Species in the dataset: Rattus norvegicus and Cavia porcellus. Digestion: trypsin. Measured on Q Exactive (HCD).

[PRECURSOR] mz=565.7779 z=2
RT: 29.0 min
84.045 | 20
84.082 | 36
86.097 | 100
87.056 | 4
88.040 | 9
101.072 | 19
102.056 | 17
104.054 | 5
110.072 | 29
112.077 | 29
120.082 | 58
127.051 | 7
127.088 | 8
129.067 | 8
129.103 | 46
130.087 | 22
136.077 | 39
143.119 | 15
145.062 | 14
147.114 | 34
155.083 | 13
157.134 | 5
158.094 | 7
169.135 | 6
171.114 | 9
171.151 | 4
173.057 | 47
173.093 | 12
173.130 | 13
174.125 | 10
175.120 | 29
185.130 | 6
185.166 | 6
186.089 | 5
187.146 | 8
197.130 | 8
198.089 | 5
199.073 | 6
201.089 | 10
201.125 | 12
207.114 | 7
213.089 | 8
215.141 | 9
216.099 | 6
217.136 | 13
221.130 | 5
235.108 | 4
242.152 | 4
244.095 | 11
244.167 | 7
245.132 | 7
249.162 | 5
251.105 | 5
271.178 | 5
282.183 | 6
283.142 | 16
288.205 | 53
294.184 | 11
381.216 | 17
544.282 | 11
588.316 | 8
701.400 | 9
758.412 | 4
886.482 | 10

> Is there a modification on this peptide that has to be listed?
The answer is no.

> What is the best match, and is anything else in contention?
DGAETLYSFK
Confidence in the match: 0.99

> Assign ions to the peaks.
86.097 → L/I immonium
120.082 → F immonium
173.057 → b2+
129.103 → y1-H2O+
136.077 → Y immonium
84.082 → K-NH3 immonium
147.114 → y1+
130.087 → y1-NH3+
84.045 → E-H2O immonium
102.056 → E immonium
381.216 → y3+
145.062 → a2+
294.184 → y2+
544.282 → y4+
244.095 → b3+
88.040 → a1+
216.099 → a3+
758.412 → y6+

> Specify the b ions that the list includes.
b2 and b3.

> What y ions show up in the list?
y1, y2, y3, y4 and y6.

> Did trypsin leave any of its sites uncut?
There are none.